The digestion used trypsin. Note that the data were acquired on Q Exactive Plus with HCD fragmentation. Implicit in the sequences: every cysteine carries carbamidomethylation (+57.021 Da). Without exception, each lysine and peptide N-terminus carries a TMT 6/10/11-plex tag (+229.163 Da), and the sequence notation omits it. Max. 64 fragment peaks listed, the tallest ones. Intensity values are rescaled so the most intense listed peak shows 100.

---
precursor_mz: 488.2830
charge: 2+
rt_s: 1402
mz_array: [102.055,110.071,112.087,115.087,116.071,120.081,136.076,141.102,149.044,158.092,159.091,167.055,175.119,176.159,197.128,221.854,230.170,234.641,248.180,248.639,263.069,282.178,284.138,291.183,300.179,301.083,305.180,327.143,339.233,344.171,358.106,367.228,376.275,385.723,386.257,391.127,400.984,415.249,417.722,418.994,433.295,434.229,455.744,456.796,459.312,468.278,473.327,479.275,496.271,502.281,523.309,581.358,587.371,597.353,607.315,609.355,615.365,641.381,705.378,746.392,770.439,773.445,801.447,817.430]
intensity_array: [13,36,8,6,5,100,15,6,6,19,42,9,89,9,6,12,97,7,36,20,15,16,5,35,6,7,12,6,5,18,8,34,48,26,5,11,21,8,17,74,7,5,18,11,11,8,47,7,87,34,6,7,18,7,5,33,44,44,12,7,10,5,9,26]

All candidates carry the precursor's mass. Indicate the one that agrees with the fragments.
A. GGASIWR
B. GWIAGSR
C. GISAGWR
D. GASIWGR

Best fit: A
b and y ions matched in the spectrum: 5 for A, 2 for B, 3 for C and 2 for D.

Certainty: 0.95
What each peak is:
112.087	immonium R-17
158.092	y1-17
159.091	immonium W
175.119	y1
230.170	tag ion
344.171	y2-17
415.249	b3
479.275	p-18^2
502.281	b4
587.371	a5
597.353	b5-18
615.365	b5
773.445	a6
801.447	b6